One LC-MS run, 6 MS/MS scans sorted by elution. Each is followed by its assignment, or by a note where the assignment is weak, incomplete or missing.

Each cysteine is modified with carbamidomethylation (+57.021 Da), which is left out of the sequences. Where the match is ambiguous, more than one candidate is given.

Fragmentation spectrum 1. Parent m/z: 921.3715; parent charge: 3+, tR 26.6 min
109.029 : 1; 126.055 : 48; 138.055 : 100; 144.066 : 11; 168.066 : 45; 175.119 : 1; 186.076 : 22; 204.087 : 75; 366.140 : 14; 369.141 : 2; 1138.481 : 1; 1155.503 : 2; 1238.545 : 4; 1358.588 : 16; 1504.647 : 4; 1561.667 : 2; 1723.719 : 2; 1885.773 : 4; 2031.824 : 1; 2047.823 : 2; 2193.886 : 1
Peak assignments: no ion series assigned
What it could be: not identified

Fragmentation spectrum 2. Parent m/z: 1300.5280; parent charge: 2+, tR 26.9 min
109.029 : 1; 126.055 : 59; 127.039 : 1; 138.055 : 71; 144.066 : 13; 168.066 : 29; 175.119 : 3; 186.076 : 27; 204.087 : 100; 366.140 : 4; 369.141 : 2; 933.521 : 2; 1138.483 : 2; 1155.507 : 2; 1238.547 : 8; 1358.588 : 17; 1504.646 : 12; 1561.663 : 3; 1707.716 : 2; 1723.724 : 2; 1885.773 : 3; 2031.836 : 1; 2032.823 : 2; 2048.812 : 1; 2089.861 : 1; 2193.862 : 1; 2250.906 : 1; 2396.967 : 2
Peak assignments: no ion series assigned
What it could be: not identified

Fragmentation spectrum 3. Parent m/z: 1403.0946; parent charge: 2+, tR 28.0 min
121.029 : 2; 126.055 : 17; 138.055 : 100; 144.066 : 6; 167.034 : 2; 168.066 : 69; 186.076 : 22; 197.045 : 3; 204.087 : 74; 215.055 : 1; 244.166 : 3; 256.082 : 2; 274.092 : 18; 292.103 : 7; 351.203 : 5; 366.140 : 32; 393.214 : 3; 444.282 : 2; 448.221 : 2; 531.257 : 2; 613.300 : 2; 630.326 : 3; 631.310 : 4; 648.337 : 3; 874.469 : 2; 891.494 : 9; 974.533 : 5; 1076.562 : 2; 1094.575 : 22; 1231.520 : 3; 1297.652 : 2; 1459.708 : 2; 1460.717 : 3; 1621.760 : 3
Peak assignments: y2 +PK 244.166; y4 +SL 444.282; b4 448.221; b6 +SL 648.337; b6-H2O 630.326; b6-NH3 631.310; ox HexNAc fragment 138.055; ox HexNAc fragment 144.066; ox HexNAc-2H2O 168.066; ox HexNAc-H2O 186.076; ox HexNAc 204.087; ox NeuAc-H2O 274.092; ox NeuAc 292.103; ox HexHexNAc 366.140; Y0 891.494; Y1 1094.575; Y2 1297.652; Y3 1459.708; Y4 1621.760; Y3 isotope 1460.717
What it could be: {"YAN[Glycan:HexNAc4Hex5NeuAc1]VSLPK": 0.90}
Cleavages seen: 2 of 7; From protein: Serpin family A member 1 (SERPINA1, A0A5F5PRE7); Protein positions: 310-317

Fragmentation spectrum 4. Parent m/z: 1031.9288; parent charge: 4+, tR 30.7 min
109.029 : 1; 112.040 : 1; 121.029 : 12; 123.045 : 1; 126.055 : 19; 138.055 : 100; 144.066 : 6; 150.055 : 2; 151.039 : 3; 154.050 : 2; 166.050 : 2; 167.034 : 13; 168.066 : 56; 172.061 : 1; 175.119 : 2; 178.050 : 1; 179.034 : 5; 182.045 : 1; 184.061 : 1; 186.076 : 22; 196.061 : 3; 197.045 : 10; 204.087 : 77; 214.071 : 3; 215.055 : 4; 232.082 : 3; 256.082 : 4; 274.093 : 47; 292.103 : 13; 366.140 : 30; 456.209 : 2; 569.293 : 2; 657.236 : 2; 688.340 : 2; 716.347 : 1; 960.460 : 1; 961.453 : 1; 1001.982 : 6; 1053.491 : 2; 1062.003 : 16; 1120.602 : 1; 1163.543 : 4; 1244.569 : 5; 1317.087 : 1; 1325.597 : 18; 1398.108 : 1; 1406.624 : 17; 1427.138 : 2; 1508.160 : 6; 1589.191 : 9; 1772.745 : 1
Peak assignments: no ion series assigned
What it could be: no reliable match

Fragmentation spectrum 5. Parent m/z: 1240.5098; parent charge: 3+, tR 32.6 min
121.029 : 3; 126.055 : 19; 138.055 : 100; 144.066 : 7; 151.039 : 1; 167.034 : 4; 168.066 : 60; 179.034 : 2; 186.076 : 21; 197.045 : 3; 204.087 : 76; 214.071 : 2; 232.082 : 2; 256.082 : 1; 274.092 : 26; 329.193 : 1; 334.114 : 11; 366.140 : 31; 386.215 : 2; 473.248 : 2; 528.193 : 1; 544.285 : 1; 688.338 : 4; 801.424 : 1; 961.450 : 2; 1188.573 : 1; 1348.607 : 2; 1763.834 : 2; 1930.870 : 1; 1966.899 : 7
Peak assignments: y3 +PGR 329.193; y4 +G 386.215; y5 +S 473.248; y6 +A 544.285; y8 +GS 688.338; y9 +I 801.424; y10 +C 961.450; y12 +NL 1188.573; y13 +C 1348.607; ox HexNAc fragment 138.055; ox HexNAc fragment 144.066; ox HexNAc-2H2O 168.066; ox HexNAc-H2O 186.076; ox HexNAc 204.087; ox NeuAc-H2O 274.092; ox HexHexNAc 366.140; ox Hex2HexNAc 528.193; Y0 1763.834; Y1 1966.899
What it could be: {"NSTLCNLCIGSASGPGR plus an N-glycan near 1955 Da; its composition is open, taking the precursor as the M+1 isotope peak": 0.90}

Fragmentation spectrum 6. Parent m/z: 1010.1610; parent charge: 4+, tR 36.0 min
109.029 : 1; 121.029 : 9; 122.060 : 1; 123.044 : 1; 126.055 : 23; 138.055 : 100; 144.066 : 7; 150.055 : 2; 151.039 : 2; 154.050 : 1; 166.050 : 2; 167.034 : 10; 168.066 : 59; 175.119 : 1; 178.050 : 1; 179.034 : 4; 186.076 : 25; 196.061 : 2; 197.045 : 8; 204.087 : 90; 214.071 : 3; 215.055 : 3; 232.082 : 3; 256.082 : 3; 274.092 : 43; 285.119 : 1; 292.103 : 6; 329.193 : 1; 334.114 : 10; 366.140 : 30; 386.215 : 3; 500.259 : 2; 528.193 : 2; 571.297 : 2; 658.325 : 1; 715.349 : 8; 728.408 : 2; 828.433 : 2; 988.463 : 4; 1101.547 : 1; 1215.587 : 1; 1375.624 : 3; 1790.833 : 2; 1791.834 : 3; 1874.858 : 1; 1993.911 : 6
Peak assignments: no ion series assigned
What it could be: no peptide assigned

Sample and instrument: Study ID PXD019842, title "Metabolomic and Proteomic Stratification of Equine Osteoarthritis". The sample comes from Equus caballus. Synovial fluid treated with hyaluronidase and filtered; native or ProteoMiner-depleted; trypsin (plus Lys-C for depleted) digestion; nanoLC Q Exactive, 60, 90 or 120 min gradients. Sample conditions: material: synovial fluid; extract: native (no depletion). Digestion of the proteins employed trypsin. Spectra from Q Exactive.